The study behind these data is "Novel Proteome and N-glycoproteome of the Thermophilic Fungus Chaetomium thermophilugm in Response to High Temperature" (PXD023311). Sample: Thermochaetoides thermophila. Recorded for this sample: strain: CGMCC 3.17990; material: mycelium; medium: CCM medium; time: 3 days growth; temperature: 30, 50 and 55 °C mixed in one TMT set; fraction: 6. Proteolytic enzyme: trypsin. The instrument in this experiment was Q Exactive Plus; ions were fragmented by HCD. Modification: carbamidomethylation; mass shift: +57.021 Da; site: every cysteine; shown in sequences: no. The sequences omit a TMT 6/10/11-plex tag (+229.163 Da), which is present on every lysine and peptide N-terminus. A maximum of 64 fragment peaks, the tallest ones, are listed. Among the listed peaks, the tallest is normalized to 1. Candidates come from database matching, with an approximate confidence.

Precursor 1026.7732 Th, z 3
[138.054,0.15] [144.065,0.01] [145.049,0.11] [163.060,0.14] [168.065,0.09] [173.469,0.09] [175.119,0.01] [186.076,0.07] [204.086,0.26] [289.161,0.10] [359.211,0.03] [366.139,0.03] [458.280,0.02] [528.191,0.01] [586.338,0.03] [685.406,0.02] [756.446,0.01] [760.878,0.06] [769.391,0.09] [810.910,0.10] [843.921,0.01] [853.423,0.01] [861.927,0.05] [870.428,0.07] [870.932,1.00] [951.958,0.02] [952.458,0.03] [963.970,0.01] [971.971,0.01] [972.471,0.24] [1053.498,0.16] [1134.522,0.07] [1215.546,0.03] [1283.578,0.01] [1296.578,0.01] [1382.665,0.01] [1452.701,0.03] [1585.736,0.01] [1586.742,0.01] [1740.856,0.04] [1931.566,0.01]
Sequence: EVQVAN[Glycan:HexNAc2Hex7]YTDNR - 90%
Mods: an N-glycan of composition HexNAc2Hex7 on N6 | Molecular formula: C120[13C]4H201N20[15N]O68 | Calculated monoisotopic mass: 3077.3020 Da | Error: -1.4 ppm | Source protein: Phospholipid-transporting ATPase accessory subunit CDC50 (CDC50, G0SDN0) | Protein's organism: Chaetomium thermophilum | Order taken from the database: N6-D9
Matched peaks:
ion	m/z
y1	175.119
y2	289.161
b1	359.211
b2	458.280
b3	586.338
b4	685.406
b5	756.446
oxonium HexNAc fragment	138.054
oxonium HexNAc fragment	144.065
oxonium HexNAc-2H2O	168.065
oxonium HexNAc-H2O	186.076
oxonium HexNAc	204.086
oxonium HexHexNAc	366.139
oxonium Hex2HexNAc	528.191
Y0++	769.391
Y1++	870.932
Y2++	972.471
Y3++	1053.498
Y4++	1134.522
Y5++	1215.546
Y1	1740.856